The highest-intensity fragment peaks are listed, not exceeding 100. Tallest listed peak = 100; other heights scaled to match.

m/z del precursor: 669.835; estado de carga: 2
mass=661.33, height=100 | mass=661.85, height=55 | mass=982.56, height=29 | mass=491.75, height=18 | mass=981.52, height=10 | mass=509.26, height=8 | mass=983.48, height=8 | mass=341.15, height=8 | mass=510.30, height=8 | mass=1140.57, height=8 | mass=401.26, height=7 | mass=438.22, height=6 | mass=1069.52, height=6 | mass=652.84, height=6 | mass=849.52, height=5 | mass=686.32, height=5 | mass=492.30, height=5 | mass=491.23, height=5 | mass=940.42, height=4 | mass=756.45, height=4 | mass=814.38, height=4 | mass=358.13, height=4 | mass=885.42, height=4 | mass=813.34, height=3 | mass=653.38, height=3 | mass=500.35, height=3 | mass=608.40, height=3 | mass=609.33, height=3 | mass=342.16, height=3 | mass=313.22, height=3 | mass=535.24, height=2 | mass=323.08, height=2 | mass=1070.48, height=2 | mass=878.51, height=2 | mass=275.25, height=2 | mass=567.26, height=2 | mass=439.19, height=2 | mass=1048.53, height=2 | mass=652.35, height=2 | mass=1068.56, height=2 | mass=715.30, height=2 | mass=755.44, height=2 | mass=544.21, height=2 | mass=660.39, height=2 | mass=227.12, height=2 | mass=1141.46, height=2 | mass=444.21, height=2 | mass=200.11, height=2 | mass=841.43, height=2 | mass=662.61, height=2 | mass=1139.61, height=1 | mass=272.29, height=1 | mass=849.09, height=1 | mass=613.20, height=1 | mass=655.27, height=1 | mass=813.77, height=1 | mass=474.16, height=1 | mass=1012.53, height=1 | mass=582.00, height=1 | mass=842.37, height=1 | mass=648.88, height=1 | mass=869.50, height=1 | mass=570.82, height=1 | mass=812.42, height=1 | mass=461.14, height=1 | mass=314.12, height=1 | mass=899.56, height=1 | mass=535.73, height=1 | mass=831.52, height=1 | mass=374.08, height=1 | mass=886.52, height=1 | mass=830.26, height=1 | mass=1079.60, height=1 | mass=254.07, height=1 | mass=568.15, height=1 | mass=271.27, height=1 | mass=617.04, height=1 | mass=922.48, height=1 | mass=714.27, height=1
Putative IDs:
  QAASPEFVAYQK | secure
PTMs: none
Elemental formula: C61H91N15O19
Intensity explained: 15%
Bond coverage: 4 of 11
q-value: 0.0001
Organism: Prymnesium parvum
Stretches of unproven order: Q1-S4, P5-F7, A9-Y10, Q11-K12
Labelled peaks: y2 275.25, y4 509.26, y5 608.40, y8 981.52, y8++ 491.75, b4 358.13, y4-NH3 492.30, b4-NH3 341.15, b6-NH3 567.26, b8-NH3 813.34, b6-NH3 13C 568.15

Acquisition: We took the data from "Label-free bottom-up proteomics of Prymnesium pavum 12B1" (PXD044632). Material from Prymnesium parvum was analysed. Sample details: strain: 12B1; material: lyophilized cell pellet; extract: tryptic peptides (urea/SDS lysate). Protein cleavage by trypsin. MS2 spectra: CID, acquired on Orbitrap Fusion. Fragment m/z values are accurate only to about 0.5.